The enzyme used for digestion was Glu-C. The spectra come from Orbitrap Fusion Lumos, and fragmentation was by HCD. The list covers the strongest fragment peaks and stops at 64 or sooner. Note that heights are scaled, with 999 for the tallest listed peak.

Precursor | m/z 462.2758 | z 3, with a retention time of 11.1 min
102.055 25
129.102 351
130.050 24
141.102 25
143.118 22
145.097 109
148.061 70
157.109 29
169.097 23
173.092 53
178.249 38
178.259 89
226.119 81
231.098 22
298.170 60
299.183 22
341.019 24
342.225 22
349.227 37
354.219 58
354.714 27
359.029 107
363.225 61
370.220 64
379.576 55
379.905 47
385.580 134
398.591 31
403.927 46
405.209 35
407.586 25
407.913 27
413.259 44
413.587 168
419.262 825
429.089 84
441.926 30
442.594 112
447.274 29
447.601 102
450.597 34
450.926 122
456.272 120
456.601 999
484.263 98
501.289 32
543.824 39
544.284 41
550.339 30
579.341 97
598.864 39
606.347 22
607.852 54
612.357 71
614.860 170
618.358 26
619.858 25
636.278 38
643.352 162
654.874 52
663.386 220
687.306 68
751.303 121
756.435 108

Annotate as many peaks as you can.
{"p-NH3^3": 456.601, "y_11^2": 614.860, "y_5-NH3": 643.352, "p-H2O^3": 456.272, "y_6-NH3": 756.435, "b_5": 484.263, "y_10^2": 579.341, "b_6": 612.357, "y_1": 148.061, "b_4": 370.220, "b_7^2": 363.225, "b_6-NH3^2": 298.170, "b_7-H2O^2": 354.219, "y_4-NH3": 544.284, "y_9^2": 543.824, "y_3": 405.209, "b_7-NH3^2": 354.714, "immonium E": 102.055, "y_1-H2O": 130.050, "y_2-H2O": 231.098, "b_3": 299.183, "a_4": 342.225, "y_11-NH3^2": 606.347}

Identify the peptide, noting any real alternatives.
- RAAANKLVRRTE - 0.99

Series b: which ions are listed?
b3, b4, b5, b6 and b7.